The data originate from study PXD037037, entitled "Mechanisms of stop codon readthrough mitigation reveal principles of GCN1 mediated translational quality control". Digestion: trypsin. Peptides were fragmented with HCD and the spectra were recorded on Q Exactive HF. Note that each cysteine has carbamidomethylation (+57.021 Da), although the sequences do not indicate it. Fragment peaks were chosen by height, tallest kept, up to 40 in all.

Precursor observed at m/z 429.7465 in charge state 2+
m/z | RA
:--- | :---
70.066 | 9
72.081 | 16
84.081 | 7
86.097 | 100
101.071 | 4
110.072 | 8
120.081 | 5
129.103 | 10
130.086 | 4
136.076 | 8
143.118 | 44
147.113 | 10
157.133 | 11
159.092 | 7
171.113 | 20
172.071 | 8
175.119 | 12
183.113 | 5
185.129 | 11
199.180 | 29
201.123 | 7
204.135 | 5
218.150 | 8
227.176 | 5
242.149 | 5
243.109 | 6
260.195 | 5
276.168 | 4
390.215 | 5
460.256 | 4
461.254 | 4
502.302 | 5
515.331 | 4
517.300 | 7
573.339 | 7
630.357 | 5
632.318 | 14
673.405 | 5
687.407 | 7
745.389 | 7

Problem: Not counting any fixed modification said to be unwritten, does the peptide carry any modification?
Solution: Modifications to report: none.

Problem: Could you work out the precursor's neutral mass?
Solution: 857.478 Da = 2 × (m/z − 1.00728).

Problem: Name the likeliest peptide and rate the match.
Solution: LIAGNWGK - almost certain

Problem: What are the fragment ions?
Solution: 84.08 (immonium K-NH3) | 86.10 (immonium L/I) | 129.10 (y1-H2O) | 130.09 (y1-NH3) | 147.11 (y1) | 157.13 (internal-IA-CO) | 159.09 (immonium W) | 172.07 (internal-GN) | 185.13 (internal-IA) | 199.18 (a2) | 204.14 (y2) | 227.18 (b2) | 242.15 (internal-IAG) | 243.11 (internal-AGN) | 390.22 (y3) | 632.32 (y6)